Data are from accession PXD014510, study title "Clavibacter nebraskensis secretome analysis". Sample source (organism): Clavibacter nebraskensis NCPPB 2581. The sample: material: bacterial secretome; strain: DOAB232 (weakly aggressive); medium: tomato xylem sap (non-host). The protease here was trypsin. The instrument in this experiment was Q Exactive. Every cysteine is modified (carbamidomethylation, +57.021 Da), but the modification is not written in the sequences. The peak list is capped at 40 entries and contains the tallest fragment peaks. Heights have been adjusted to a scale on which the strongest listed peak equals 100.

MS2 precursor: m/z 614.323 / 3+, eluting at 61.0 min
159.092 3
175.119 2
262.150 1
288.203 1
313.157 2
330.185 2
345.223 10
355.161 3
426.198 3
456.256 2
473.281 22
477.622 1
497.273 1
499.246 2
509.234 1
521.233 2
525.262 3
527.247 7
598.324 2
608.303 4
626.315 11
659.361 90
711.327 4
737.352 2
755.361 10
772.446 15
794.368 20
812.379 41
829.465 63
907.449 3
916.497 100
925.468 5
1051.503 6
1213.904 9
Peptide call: TPEQAVEGLSGLWQGIR - firm
Mods: none | Molecular formula: C81H129N23O26 | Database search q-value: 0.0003 | Protein: Hydrolase (CMN_02466, A0AAI8ZJV1) | Species: Clavibacter nebraskensis | Precursor neutral mass: 1839.947 Da | Order taken from the database: T1-A5
Fragment ions: 159.092 Imm-W, 175.119 y1, 288.203 y2, 330.185 y5^2, 345.223 y3, 355.161 PEQ internal, 426.198 PEQA internal, 456.256 y4-NH3, 473.281 y4, 509.234 b5-H2O, 527.247 b5, 608.303 b6-H2O, 626.315 b6, 659.361 y5, 737.352 b7-H2O, 755.361 b7, 772.446 y6, 794.368 b8-H2O, 812.379 b8, 829.465 y7, 907.449 b9-H2O, 916.497 y8, 925.468 b9, 1051.503 b11-H2O